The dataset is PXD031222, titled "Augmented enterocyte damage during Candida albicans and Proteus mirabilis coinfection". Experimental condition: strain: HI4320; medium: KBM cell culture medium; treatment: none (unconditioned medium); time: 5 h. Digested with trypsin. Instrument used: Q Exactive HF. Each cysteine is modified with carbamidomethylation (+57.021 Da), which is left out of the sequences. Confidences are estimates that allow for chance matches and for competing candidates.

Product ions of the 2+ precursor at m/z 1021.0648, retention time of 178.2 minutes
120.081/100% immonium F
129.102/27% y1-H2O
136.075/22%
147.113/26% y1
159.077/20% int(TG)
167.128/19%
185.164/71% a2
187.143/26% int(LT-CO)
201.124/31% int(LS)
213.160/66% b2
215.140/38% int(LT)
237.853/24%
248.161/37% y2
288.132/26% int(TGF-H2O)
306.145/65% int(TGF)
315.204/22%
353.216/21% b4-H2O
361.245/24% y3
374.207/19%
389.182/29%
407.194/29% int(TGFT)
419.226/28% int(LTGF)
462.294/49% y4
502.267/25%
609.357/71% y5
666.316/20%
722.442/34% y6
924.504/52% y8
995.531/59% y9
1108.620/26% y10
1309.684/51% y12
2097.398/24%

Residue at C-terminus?
Lysine (K).

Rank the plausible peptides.
1. VLTGFTLSNLASDIFTLTK (99%)

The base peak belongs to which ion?
m/z 120.081 is identified as immonium F, representing the immonium ion of phenylalanine.